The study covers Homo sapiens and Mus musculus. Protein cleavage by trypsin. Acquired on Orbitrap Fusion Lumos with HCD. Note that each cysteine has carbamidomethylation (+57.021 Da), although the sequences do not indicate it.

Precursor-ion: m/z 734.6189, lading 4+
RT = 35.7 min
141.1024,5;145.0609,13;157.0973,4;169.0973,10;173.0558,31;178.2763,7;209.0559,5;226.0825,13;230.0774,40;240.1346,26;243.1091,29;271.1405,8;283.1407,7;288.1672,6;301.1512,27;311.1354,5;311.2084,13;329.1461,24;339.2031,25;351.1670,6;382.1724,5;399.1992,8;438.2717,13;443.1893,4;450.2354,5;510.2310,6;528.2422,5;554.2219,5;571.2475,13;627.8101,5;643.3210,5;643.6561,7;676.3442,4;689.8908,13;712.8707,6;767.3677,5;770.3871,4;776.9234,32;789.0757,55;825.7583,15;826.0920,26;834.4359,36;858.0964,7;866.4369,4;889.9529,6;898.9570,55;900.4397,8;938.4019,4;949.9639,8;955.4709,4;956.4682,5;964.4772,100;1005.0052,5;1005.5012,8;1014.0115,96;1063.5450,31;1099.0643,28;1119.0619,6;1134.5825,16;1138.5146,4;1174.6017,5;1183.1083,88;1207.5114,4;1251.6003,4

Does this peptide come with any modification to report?
Yes, namely carbamylation on the N-terminus.

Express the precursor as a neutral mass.
2934.446 Da, the result of (m/z minus 1.00728) times 4.

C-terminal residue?
K, that is, lysine.

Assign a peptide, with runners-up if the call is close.
(carb)-EGVNQPAAVVMEDSSPHEALRCRVIK
Reliability: 90%

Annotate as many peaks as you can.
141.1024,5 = internal-PA-CO;145.0609,13 = a1;157.0973,4 = internal-GV;169.0973,10 = internal-PA;173.0558,31 = b1;178.2763,7 = unassigned;209.0559,5 = unassigned;226.0825,13 = unassigned;230.0774,40 = b2;240.1346,26 = internal-PAA;243.1091,29 = internal-NQ;271.1405,8 = internal-GVN;283.1407,7 = unassigned;288.1672,6 = unassigned;301.1512,27 = a3;311.1354,5 = b3-H2O;311.2084,13 = unassigned;329.1461,24 = b3;339.2031,25 = internal-PAAV;351.1670,6 = unassigned;382.1724,5 = unassigned;399.1992,8 = internal-GVNQ;438.2717,13 = internal-PAAVV;443.1893,4 = b4;450.2354,5 = unassigned;510.2310,6 = unassigned;528.2422,5 = unassigned;554.2219,5 = b5-NH3;571.2475,13 = b5;627.8101,5 = unassigned;643.3210,5 = y16(3+);643.6561,7 = y16(3+) iso1;676.3442,4 = y17(3+);689.8908,13 = y11(2+);712.8707,6 = unassigned;767.3677,5 = unassigned;770.3871,4 = unassigned;776.9234,32 = y13(2+);789.0757,55 = y21(3+);825.7583,15 = unassigned;826.0920,26 = unassigned;834.4359,36 = y14(2+);858.0964,7 = unassigned;866.4369,4 = unassigned;889.9529,6 = y15-H2O(2+);898.9570,55 = y15(2+);900.4397,8 = unassigned;938.4019,4 = unassigned;949.9639,8 = unassigned;955.4709,4 = y16-H2O(2+);956.4682,5 = unassigned;964.4772,100 = y16(2+);1005.0052,5 = y17-H2O(2+);1005.5012,8 = y17-NH3(2+);1014.0115,96 = y17(2+);1063.5450,31 = y18(2+);1099.0643,28 = y19(2+);1119.0619,6 = unassigned;1134.5825,16 = y20(2+);1138.5146,4 = unassigned;1174.6017,5 = y21-NH3(2+);1183.1083,88 = y21(2+);1207.5114,4 = unassigned;1251.6003,4 = unassigned